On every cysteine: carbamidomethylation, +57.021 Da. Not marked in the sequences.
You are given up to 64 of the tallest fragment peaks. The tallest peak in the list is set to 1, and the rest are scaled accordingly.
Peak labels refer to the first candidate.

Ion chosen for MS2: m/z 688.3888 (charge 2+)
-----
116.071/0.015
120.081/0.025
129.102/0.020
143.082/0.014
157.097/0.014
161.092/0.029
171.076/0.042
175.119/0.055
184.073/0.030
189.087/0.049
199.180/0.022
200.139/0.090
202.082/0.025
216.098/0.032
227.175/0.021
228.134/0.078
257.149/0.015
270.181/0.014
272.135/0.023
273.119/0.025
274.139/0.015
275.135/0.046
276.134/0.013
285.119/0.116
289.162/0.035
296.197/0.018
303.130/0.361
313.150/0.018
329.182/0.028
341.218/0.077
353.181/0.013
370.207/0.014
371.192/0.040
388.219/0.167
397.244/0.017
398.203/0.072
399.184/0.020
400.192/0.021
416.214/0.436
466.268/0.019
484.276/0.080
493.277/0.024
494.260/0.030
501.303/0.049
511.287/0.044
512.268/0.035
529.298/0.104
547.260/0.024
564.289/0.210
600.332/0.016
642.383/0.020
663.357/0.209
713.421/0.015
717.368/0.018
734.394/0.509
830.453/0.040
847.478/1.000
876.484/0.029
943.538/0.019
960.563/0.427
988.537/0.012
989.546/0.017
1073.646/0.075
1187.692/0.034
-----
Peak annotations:
175.119  y1
289.162  y2
564.289  y4
663.357  y5
734.394  y6
847.478  y7
960.563  y8
1073.646  y9
1187.692  y10
189.087  b2
303.130  b3
416.214  b4
529.298  b5
642.383  b6
713.421  b7
272.135  y2-NH3
400.192  y3-NH3
547.260  y4-NH3
717.368  y6-NH3
830.453  y7-NH3
943.538  y8-NH3
171.076  b2-H2O
285.119  b3-H2O
398.203  b4-H2O
399.184  b4-NH3
511.287  b5-H2O
512.268  b5-NH3
161.092  a2
275.135  a3
388.219  a4
501.303  a5
199.180  LI-CO internal
200.139  NL-CO internal
216.098  TN internal
227.175  LI internal
228.134  NL internal
276.134  FQ internal
329.182  TNL internal
341.218  NLI internal
120.081  imm(F)
Proposed sequence: STNLIIAVFQNR
Confidence: very high, 99%
Next best: none
Calculated monoisotopic mass: 1374.7619 Da | Matched intensity: 90% | Cleavages seen: 9 of 11 | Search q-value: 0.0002 | Protein: Predicted oxidoreductase (A0A0F7SSW9) | Organism: Phaffia rhodozyma

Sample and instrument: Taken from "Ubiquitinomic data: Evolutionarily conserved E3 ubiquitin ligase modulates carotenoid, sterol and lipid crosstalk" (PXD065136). The biological material was derived from Phaffia rhodozyma. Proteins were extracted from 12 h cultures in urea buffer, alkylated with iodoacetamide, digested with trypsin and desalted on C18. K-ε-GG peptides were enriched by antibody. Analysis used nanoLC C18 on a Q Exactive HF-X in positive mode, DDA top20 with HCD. Experimental condition: strain: CBS 6938; genotype: wild type; material: cells; time: 12 h culture; extract: K-ε-GG ubiquitin remnant peptide enrichment. The peptides come from proteins digested with trypsin. Tandem mass spectra were obtained on Q Exactive HF-X by means of HCD fragmentation.